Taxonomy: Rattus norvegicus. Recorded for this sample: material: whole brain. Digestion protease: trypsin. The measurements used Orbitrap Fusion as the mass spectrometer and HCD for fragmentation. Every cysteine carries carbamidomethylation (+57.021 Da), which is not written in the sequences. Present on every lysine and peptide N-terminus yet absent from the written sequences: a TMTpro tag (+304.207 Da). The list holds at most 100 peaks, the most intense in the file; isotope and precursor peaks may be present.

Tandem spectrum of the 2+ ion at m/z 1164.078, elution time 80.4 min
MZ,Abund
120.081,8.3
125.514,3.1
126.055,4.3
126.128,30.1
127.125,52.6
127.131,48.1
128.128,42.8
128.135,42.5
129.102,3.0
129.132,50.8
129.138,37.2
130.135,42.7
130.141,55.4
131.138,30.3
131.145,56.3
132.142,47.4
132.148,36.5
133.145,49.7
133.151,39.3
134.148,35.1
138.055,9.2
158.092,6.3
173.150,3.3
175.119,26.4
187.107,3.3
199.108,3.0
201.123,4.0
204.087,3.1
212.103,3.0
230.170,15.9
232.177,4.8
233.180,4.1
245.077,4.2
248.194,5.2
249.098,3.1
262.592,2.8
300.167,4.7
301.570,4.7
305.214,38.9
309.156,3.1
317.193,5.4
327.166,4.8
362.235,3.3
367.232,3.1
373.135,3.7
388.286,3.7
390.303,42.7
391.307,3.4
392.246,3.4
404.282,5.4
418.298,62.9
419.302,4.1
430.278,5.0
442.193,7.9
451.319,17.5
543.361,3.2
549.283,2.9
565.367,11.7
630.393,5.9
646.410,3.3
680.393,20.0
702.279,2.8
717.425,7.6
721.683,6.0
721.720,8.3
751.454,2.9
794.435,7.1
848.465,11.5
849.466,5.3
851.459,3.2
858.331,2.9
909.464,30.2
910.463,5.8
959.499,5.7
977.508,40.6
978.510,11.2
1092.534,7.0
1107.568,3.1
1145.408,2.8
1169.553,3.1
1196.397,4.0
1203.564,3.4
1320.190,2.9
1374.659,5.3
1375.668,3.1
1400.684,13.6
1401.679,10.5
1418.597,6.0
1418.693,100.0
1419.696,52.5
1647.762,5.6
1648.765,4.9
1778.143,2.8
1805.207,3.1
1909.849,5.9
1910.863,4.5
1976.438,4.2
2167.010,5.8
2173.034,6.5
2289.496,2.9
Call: IFDNDPTQDEMSSLLAAR 99%
Mods: only the fixed ones; Monoisotopic mass: 2326.1436 Da; Backbone bonds with an ion: 15 of 17; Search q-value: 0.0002; From protein: Kalirin (Kalrn, P97924); Species: Rattus norvegicus; Neutral mass: 2326.141 Da; Stretches of unproven order: P6-T7
Ion assignments:
1418.693	y13
418.298	b1
131.145	reporter ion
130.141	reporter ion
127.125	reporter ion
1419.696	y13 M+1
129.132	reporter ion
133.145	reporter ion
127.131	reporter ion
132.142	reporter ion
128.128	reporter ion
390.303	a1
130.135	reporter ion
128.135	reporter ion
977.508	y9
133.151	reporter ion
305.214	cleaved tag
129.138	reporter ion
132.148	reporter ion
134.148	reporter ion
131.138	reporter ion
909.464	b5
126.128	reporter ion
175.119	y1
680.393	b3
1400.684	y13-H2O
565.367	b2
848.465	y8
978.510	y9 M+1
1401.679	y13-H2O M+1
120.081	imm(F)
442.193	DPTQ internal
717.425	y7
794.435	b4
1092.534	y10
158.092	y1-NH3
630.393	y6
1909.849	y17
910.463	b5 M+1
959.499	y9-H2O
1647.762	y15
317.193	y3
849.466	y8 M+1
430.278	y4
1648.765	y15 M+1
327.166	PTQ internal
300.167	y3-NH3
1910.863	y17 M+1
245.077	DE internal
419.302	b1 M+1
201.123	SL internal
373.135	QDE internal
1203.564	y11-NH3
391.307	a1 M+1
543.361	y5
1107.568	b7
309.156	PTQ-H2O internal
199.108	PT internal
702.279	PTQDEM internal